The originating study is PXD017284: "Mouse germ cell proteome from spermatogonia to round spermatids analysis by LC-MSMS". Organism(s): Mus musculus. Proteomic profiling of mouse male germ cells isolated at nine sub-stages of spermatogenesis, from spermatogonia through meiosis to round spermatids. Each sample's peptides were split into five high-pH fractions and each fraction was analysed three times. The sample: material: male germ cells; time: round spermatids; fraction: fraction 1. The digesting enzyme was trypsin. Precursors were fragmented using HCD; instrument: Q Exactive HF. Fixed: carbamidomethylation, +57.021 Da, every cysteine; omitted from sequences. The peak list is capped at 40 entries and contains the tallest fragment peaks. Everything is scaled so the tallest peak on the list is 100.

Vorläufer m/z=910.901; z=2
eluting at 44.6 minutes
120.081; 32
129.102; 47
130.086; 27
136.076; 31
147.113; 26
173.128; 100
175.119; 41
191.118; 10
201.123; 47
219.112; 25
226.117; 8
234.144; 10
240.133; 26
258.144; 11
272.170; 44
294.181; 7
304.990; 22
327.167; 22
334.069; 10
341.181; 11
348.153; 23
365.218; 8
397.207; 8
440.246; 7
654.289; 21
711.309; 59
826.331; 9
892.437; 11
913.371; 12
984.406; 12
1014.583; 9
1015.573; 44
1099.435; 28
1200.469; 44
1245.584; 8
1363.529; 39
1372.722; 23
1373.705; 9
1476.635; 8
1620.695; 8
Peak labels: [(129.102, "y1-H2O+"), (130.086, "y1-NH3+"), (136.076, "imm. Y"), (147.113, "y1+"), (173.128, "a2+"), (201.123, "b2+"), (234.144, "y2+"), (240.133, "b3-H2O+"), (258.144, "b3+"), (327.167, "b4-H2O+"), (397.207, "y3+"), (440.246, "b5-H2O+"), (654.289, "y5+"), (711.309, "y6+"), (826.331, "y7+"), (913.371, "y8+"), (984.406, "y9+"), (1099.435, "y10+"), (1200.469, "y11+"), (1363.529, "y12+"), (1476.635, "y13+"), (1620.695, "y15+")]
Putative peptide: TVGSLYTDASDGPCYSK
Probability correct: 99%
Molecular formula: C77H117N19O30S | Calculated monoisotopic mass: 1819.7934 Da | Explained intensity: 64% | Protein: MutL homolog 3 (Mlh3, A0A1Y7VMP7) | Position in protein: 438-454 | Protein's organism: Mus musculus | Neutral mass: 1819.787 Da | Order taken from the database: T1-V2, P13-C14